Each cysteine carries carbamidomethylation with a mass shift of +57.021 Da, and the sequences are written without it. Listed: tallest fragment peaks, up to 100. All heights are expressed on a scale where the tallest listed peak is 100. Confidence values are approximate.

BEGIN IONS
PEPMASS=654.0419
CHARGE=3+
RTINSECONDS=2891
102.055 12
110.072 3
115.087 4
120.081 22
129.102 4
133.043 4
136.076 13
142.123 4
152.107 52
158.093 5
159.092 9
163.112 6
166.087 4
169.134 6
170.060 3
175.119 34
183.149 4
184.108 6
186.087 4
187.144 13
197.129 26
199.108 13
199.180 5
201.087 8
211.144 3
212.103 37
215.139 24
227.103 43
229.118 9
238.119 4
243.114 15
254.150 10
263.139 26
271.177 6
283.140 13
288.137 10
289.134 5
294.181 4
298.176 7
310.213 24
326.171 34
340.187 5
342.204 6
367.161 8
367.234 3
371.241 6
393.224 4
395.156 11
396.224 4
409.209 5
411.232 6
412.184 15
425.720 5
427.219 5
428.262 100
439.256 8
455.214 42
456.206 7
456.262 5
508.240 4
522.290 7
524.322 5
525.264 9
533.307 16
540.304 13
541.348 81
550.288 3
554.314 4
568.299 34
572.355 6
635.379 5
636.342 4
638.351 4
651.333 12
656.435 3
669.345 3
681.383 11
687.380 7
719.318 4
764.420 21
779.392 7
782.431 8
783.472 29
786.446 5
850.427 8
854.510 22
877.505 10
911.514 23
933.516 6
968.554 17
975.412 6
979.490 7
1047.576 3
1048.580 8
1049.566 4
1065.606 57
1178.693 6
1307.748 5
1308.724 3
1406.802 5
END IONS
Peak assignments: y1 +R at 175.119, y2 +K[Crotonyl] at 371.241, y3 +G at 428.262, y4 +L at 541.348, y4++ at 271.177, y6 +EL at 783.472, y7 +A at 854.510, y8 +N at 968.554, y9 +P at 1065.606, y9++ at 533.307, y10 +L at 1178.693, y12 +VE at 1406.802, b2 +LT at 215.139, b5 +IPE at 554.314, b7 +VE at 782.431, y1-NH3 at 158.093, y3-NH3 at 411.232, y4-NH3 at 524.322, y9-NH3 at 1048.580, b2-H2O at 197.129, b3-H2O at 310.213, b6-H2O at 635.379, b7-H2O at 764.420, b8-H2O at 877.505, a2 at 187.144, internal IP-CO at 183.149, internal PN-CO at 184.108, internal NA at 186.087, internal PE-CO at 199.108, internal AE at 201.087, internal IP at 211.144, internal PN at 212.103, internal PE at 227.103, internal EV at 229.118, internal GK[Crotonyl] at 254.150, internal PNA at 283.140, internal PEV at 326.171, internal IPE at 340.187, internal VEL at 342.204, internal LGK[Crotonyl] at 367.234, internal LPNA at 396.224, internal PNAE at 412.184, internal IPEV at 439.256, internal PEVE at 455.214, internal PNAEL at 525.264, internal PEVEL at 568.299, internal PNAELL at 638.351, E immonium at 102.055
ID: LTIPEVELPNAELLGK[Crotonyl]R
Posterior probability: 99%
Molecular formula: C89H150N22O27
Intensity explained: 67%
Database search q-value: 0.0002
Protein: ATP-dependent RNA helicase DeaD (deaD, Q8XA87)
Protein positions: 366-382
Measured neutral mass: 1959.104 Da

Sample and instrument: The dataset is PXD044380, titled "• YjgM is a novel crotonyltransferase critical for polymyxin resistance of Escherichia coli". Sample source (organism): Escherichia coli. The study asks whether lysine crotonylation occurs in Escherichia coli and how the crotonyltransferase YjgM affects polymyxin resistance through crotonylation of PmrA. Crotonylated peptides were enriched from whole-cell protein digests and analysed by LC-MS/MS. Only one wild-type run is deposited here. Whole-cell protein digested with trypsin; crotonyl-lysine peptides enriched with anti-crotonyl resin; nanoLC on a 15 cm C18 column with a 40 min gradient; NSI Q Exactive Plus MS/MS. Peptides were generated by digestion with trypsin. Acquired with HCD fragmentation.